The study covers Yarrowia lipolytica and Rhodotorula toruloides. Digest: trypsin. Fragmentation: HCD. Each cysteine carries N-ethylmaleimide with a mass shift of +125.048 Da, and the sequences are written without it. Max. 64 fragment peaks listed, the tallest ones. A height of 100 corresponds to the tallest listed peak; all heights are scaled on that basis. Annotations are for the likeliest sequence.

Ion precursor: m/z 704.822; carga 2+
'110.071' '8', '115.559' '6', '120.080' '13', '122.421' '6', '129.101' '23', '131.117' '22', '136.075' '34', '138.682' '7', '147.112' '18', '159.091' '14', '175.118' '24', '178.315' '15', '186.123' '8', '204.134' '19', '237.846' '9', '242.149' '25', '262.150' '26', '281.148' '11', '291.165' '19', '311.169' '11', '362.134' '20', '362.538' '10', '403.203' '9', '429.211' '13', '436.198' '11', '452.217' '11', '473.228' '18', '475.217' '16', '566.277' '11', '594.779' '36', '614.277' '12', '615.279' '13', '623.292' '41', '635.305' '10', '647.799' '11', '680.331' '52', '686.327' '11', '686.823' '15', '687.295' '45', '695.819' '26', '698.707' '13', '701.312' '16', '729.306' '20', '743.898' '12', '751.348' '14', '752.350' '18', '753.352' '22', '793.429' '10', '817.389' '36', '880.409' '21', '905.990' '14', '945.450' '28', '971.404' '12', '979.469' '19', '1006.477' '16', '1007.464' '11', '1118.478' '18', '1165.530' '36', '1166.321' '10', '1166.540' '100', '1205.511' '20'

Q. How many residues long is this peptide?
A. Length: 15 residues.

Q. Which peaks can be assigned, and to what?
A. 147.112 y1 +K | 204.134 y2 +G | 291.165 y3 +S | 680.331 y8 | 817.389 y9 +H | 945.450 y11 +GA | 473.228 y11++ | 594.779 y13++ +GW | 623.292 y14++ +G | 729.306 b7 | 971.404 b11 | 1118.478 b12 +F | 1205.511 b13 +S | 129.101 y1-H2O | 186.123 y2-H2O | 614.277 y14-H2O++ | 701.312 a7 | 695.819 p-H2O++ | 110.071 Imm-H | 120.080 Imm-F | 136.075 Imm-Y | 159.091 Imm-W

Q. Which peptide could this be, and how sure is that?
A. YGGWGAHGGGAFSGK (99%)

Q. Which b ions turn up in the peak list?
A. b7, b11, b12 and b13.

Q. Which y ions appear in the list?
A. y1, y2, y3, y8, y9, y11, y13 and y14.

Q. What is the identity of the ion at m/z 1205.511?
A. The peak at m/z 1205.511 belongs to b13, i.e. the first 13 residues (YGGWGAHGGGAFS), charge 1+.